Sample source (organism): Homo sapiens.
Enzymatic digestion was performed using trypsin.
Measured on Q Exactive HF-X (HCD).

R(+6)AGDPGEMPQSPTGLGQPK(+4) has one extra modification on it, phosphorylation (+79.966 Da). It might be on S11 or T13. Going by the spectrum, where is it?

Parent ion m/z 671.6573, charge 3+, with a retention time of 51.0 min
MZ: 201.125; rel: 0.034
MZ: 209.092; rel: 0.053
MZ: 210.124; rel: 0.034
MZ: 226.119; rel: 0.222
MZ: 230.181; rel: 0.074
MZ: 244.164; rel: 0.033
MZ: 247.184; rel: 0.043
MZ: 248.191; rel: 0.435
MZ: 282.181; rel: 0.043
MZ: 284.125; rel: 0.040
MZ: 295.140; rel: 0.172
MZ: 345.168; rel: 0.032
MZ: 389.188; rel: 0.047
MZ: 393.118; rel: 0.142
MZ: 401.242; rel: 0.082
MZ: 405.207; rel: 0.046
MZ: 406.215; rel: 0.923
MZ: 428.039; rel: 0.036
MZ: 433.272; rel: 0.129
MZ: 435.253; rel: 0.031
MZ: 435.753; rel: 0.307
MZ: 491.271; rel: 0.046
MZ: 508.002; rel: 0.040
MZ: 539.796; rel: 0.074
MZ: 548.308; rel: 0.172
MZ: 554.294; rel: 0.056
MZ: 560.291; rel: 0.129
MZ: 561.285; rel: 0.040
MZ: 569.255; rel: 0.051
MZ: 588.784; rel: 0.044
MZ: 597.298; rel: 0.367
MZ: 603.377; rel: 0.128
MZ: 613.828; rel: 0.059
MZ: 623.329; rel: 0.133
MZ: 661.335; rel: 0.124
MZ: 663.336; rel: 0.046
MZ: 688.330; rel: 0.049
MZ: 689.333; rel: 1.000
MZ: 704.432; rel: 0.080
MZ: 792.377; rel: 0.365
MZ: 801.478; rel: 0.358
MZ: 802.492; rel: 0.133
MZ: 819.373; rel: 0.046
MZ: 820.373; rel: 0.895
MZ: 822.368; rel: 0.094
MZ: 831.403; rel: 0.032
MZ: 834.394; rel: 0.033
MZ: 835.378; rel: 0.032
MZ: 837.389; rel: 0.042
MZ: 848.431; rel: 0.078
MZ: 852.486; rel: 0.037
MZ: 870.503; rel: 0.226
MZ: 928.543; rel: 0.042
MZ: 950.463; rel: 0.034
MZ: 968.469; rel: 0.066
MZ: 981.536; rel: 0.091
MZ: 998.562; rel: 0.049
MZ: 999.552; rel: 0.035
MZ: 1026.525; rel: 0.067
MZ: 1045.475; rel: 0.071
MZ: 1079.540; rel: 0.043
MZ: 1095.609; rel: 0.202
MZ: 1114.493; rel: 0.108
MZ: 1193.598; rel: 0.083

The modification is located at S11, i.e. R(+6)AGDPGEMPQS(ph)PTGLGQPK(+4). A modification at S11 accounts for y8(2+) at 401.242, y7 at 704.432 and y8 at 801.478, whereas one at T13 does not.

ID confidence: very strong
Annotation: 248.191 y2 +PK(+4), 433.272 y4 +GQ, 603.377 y6 +GL, 704.432 y7 +T, 801.478 y8 +P, 401.242 y8(2+), 968.469 y9 +S(ph), 1193.598 y11 +PQ, 597.298 y11(2+), 406.215 b4, 560.291 b6 +PG, 689.333 b7 +E, 345.168 b7(2+), 820.373 b8 +M, 1045.475 b10 +PQ, 230.181 y2-18, 870.503 y9-98, 950.463 y9-18, 435.753 y9-98(2+), 998.562 y10-98, 1095.609 y11-98, 548.308 y11-98(2+), 588.784 y11-17(2+), 613.828 y12-98(2+), 389.188 b4-17, 834.394 b17-98(2+), 661.335 a7, 792.377 a8, 226.119 internal PQ, 284.125 internal PGE, 393.118 internal PQS(ph), 554.294 internal PTGLGQ